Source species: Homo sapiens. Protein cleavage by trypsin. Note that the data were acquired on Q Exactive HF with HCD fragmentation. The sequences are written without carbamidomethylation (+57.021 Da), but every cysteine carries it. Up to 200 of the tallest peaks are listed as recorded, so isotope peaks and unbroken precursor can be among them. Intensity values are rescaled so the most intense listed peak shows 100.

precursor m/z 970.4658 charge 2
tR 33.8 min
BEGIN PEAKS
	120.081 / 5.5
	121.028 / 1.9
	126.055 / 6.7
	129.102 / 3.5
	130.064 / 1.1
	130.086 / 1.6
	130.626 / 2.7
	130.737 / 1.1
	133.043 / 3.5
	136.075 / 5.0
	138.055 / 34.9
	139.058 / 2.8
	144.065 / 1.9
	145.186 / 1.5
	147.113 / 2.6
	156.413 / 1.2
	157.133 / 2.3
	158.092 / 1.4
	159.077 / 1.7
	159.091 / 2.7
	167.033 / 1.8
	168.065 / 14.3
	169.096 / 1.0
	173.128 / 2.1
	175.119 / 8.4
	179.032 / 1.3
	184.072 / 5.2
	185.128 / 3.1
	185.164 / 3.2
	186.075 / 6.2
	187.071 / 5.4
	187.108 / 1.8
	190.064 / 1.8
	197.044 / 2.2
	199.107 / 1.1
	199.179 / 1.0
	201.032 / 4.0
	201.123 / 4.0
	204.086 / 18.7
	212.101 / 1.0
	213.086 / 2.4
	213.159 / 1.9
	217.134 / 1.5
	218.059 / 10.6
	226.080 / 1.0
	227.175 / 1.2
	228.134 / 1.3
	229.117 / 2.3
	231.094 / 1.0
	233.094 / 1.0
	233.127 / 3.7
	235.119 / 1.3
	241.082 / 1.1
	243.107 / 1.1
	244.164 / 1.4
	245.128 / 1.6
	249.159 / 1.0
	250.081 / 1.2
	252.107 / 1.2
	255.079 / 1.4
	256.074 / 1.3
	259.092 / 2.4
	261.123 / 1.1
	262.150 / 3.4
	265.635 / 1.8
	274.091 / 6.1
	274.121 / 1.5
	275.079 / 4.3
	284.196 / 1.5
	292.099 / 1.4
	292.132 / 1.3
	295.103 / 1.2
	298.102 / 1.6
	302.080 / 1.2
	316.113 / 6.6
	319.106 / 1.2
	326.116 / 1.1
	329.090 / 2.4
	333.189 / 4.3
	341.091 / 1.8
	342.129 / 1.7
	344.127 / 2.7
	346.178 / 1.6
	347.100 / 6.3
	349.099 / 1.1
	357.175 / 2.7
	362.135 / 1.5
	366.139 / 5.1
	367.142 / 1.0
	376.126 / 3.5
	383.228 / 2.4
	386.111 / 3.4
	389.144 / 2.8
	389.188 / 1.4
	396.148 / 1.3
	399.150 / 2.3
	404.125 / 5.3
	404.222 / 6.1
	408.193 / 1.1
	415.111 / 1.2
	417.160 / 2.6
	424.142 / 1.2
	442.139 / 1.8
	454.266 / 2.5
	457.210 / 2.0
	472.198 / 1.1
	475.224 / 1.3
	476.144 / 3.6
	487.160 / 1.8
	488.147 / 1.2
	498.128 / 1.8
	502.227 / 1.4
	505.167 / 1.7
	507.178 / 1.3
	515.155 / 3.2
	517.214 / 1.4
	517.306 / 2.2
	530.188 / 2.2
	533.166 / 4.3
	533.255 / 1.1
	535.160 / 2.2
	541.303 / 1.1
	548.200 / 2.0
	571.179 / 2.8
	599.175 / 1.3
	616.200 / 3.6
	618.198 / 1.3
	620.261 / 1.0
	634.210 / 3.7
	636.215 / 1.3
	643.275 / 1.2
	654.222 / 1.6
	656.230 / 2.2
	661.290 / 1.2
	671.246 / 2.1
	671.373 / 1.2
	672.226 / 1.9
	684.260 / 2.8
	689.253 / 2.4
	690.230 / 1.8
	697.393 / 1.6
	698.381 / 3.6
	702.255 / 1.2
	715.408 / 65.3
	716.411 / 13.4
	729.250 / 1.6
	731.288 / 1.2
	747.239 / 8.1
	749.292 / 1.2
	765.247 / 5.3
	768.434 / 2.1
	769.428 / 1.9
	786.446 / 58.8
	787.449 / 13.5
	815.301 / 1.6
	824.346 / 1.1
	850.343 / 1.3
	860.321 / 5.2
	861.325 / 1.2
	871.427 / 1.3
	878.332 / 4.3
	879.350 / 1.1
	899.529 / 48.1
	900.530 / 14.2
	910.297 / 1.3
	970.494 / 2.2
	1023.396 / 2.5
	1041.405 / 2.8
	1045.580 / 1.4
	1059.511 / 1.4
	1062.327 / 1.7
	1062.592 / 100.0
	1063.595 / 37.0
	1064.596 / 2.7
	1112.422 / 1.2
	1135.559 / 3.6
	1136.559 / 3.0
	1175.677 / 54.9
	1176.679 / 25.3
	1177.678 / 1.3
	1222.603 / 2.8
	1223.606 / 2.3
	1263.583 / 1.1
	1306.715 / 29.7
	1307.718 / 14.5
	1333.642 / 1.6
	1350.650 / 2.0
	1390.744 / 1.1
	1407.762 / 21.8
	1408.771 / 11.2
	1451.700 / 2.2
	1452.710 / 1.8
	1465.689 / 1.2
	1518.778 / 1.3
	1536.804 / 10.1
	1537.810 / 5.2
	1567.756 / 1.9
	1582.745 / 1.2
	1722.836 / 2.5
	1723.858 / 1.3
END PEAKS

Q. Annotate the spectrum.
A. [(175.119, "y1 +R"), (262.150, "y2 +S"), (333.189, "y3 +A"), (404.222, "y4 +A"), (517.306, "y5 +L"), (715.408, "y7 +PT"), (786.446, "y8 +A"), (899.529, "y9 +L"), (1062.592, "y10 +Y"), (1175.677, "y11 +I"), (1306.715, "y12 +M"), (1407.762, "y13 +T"), (1536.804, "y14 +Q(+0.98)"), (218.059, "b2 +GC"), (275.079, "b3 +G"), (404.125, "b4 +E"), (533.166, "b5 +Q(+0.98)"), (634.210, "b6 +T"), (765.247, "b7 +M"), (878.332, "b8 +I"), (1041.405, "b9 +Y"), (158.092, "y1-NH3"), (245.128, "y2-NH3"), (697.393, "y7-H2O"), (698.381, "y7-NH3"), (768.434, "y8-H2O"), (769.428, "y8-NH3"), (1390.744, "y13-NH3"), (1518.778, "y14-H2O"), (386.111, "b4-H2O"), (515.155, "b5-H2O"), (616.200, "b6-H2O"), (747.239, "b7-H2O"), (860.321, "b8-H2O"), (1023.396, "b9-H2O"), (190.064, "a2"), (376.126, "a4"), (505.167, "a5"), (850.343, "a8"), (157.133, "internal-LA-CO"), (159.077, "internal-AS"), (169.096, "internal-AP"), (185.128, "internal-LA"), (187.071, "internal-GE"), (199.107, "internal-PT"), (233.094, "internal-TM"), (241.082, "internal-EQ(+0.98)-H2O"), (259.092, "internal-EQ(+0.98)"), (298.102, "internal-GEQ(+0.98)-H2O"), (316.113, "internal-GEQ(+0.98)"), (329.090, "internal-CGE-H2O"), (344.127, "internal-Q(+0.98)TM-H2O"), (346.178, "internal-TMI"), (347.100, "internal-CGE"), (362.135, "internal-Q(+0.98)TM"), (383.228, "internal-LAPT"), (408.193, "internal-MIY"), (417.160, "internal-GEQ(+0.98)T"), (454.266, "internal-PTLAA"), (475.224, "internal-Q(+0.98)TMI"), (476.144, "internal-CGEQ(+0.98)"), (133.043, "imm C(cam)"), (136.075, "imm Y"), (716.411, "y7 isotope"), (787.449, "y8 isotope"), (861.325, "b8-H2O isotope"), (900.530, "y9 isotope"), (1063.595, "y10 isotope"), (1064.596, "y10 2nd isotope"), (1176.679, "y11 isotope"), (1177.678, "y11 2nd isotope"), (1307.718, "y12 isotope"), (1408.771, "y13 isotope"), (1537.810, "y14 isotope")]

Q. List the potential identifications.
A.
1. GCGEQ(+0.98)TMIYLAPTLAASR (near certain, 99%)

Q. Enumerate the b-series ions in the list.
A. b2, b3, b4, b5, b6, b7, b8 and b9.

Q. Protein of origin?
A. Complement C4-A (C4A, P0C0L4), residues 1009 to 1026; the same sequence is also encoded elsewhere (other genes: 1).

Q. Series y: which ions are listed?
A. y1, y2, y3, y4, y5, y7, y8, y9, y10, y11, y12, y13 and y14.

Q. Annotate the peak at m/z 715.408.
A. The peak at m/z 715.408 comes from y7, that is, the last 7 residues (PTLAASR), charge 1+.